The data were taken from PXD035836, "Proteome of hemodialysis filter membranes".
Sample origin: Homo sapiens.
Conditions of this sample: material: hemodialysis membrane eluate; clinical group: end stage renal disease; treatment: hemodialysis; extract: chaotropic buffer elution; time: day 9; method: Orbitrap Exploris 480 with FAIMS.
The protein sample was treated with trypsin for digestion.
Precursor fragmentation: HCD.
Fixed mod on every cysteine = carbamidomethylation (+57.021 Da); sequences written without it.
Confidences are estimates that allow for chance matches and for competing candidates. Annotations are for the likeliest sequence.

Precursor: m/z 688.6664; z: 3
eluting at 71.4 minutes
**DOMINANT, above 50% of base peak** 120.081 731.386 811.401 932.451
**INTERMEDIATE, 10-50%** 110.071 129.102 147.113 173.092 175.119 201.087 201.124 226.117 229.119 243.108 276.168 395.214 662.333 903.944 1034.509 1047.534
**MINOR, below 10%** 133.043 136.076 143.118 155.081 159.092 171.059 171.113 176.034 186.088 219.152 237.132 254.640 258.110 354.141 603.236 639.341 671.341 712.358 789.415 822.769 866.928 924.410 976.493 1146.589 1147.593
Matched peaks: {"y1 +R": 175.12, "y2 +T": 276.17, "y6": 789.42, "y6++": 395.21, "y10++": 639.34, "y12++ +PS": 731.39, "y13++ +C": 811.40, "y15++ +GQ": 903.94, "y16++ +G": 932.45, "b2 +AE": 201.09, "b3 +G": 258.11, "y9-H2O": 1146.59, "y14-NH3++": 866.93, "a2": 173.09, "int GQ": 186.09, "int SL": 201.12, "int DL": 229.12, "int GGQ": 243.11, "immonium F": 120.08, "immonium C(cam)": 133.04, "y9-H2O isotope": 1147.59}
Candidates, best first:
1. AEGGQCPSLLFDLRDETR (fairly high, 90%)
PTMs: only the fixed ones; Molecular formula: C86H138N26O31S; Theoretical neutral mass: 2062.9742 Da; Error: +1.5 ppm; Share of listed intensity explained: 65%; Bonds covered: 8 of 17